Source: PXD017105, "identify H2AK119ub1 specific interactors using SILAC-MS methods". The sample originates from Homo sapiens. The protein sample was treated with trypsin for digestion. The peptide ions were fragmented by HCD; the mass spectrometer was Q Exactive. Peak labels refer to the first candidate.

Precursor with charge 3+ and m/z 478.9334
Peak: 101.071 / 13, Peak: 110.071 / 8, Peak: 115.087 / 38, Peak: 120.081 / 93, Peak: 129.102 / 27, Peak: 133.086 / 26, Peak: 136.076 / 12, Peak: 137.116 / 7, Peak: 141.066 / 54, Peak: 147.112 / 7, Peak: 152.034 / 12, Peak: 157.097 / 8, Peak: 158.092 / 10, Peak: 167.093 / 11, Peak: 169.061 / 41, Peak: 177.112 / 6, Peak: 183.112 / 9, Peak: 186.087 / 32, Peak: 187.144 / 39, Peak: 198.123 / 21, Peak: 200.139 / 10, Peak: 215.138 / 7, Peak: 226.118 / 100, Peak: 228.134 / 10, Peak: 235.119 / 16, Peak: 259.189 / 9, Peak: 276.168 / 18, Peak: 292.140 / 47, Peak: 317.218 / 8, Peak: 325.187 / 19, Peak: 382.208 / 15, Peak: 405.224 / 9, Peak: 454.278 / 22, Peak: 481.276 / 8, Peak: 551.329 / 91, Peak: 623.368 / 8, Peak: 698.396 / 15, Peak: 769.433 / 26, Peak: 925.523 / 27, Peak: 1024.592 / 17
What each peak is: y1 +K (147.112) | y3 +H[Carbamidomethyl]I (454.278) | y4 +P (551.329) | y4^2 (276.168) | y5 +F (698.396) | y6 +A (769.433) | y8 +GV (925.523) | y9 +V (1024.592) | b2 +AN (186.087) | y1-H2O (129.102) | b2-NH3 (169.061) | a2 (158.092) | int. VG (157.097) | int. PQ-CO (198.123) | int. QV-CO (200.139) | int. PQ (226.118) | int. QV (228.134) | int. PH[Carbamidomethyl] (292.140) | int. PQV (325.187) | int. PQVG (382.208) | int. PH[Carbamidomethyl]I (405.224) | int. PQVGV (481.276) | Q immonium (101.071) | H immonium (110.071) | F immonium (120.081)
ID: ANPQVGVAFPH[Carbamidomethyl]IK (tentative)
Observed mass: 1433.778 Da